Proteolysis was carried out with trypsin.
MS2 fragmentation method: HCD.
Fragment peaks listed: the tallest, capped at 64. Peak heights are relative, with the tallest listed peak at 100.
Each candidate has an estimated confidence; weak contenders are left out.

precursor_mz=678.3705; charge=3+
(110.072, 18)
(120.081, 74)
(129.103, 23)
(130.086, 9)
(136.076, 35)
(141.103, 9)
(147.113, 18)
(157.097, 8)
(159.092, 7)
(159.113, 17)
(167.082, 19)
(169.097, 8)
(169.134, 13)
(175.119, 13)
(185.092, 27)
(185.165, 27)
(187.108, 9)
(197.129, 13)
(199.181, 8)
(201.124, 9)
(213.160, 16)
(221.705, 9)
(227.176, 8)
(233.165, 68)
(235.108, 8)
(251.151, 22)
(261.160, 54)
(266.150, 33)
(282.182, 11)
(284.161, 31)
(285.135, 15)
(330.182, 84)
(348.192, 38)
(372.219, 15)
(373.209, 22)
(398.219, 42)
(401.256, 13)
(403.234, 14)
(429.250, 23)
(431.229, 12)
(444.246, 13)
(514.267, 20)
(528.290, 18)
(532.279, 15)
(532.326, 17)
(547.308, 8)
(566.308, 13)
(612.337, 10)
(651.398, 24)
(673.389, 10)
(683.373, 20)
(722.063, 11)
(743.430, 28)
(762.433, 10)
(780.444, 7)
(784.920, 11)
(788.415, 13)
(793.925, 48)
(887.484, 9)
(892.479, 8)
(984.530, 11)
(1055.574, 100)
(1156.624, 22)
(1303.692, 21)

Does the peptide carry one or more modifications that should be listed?
No, there is none to report.

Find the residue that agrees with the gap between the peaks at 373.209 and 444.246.
Here the gap is 71.037, a match for alanine (A) with its residue mass of 71.037.

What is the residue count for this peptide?
Number of residues: 19.

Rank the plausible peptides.
LFSVPSVFTPAVDTKAPEK
Probability correct: 0.99
Competing matches: -

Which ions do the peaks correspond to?
147.113,y(1)
373.209,y(3)
187.108,y(3)++
444.246,y(4)
673.389,y(6)
788.415,y(7)
887.484,y(8)
1055.574,y(10)
528.290,y(10)++
1156.624,y(11)
1303.692,y(12)
793.925,y(15)++
261.160,b(2)
348.192,b(3)
129.103,y(1)-H2O
130.086,y(1)-NH3
784.920,y(15)-H2O++
330.182,b(3)-H2O
429.250,b(4)-H2O
233.165,a(2)
141.103,int PA-CO
157.097,int PS-CO
167.082,int PS-H2O
169.097,int PA
169.134,int VP-CO
185.092,int PS
197.129,int VP
235.108,int FS
266.150,int SVP-H2O
284.161,int SVP
431.229,int FSVP
532.279,int PSVFT
612.337,int PAVDTK
120.081,imm F

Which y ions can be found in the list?
y1, y3, y4, y6, y7, y8, y10, y11, y12 and y15.

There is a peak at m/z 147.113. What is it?
m/z: 147.113 | Ion: y(1) | Description: the last residue (K), charge 1+